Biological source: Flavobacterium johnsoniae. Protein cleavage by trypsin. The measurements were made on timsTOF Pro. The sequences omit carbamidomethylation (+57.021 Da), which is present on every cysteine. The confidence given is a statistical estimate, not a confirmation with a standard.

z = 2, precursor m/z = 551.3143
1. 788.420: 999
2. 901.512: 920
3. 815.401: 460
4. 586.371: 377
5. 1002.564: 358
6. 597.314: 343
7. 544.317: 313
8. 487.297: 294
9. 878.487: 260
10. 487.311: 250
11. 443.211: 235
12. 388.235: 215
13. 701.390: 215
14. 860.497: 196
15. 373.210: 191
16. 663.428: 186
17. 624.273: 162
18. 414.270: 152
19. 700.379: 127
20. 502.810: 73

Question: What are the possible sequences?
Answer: VTISDVVVNR
Probability: 0.99

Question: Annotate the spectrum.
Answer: {"388.235": "y3", "487.297": "y4", "586.371": "y5", "597.314": "b6-H2O", "701.390": "y6", "788.420": "y7", "901.512": "y8", "1002.564": "y9"}

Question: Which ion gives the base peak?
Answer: The peak at m/z 788.420 is assigned to y7, which represents the last 7 residues (SDVVVNR), charge 1+.

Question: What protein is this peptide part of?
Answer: Histidine ammonia-lyase (SAMN05444388_101840, A0A1M5HFV4), residues 23 to 32.

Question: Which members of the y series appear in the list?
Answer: y3, y4, y5, y6, y7, y8 and y9.

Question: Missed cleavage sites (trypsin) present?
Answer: No, none.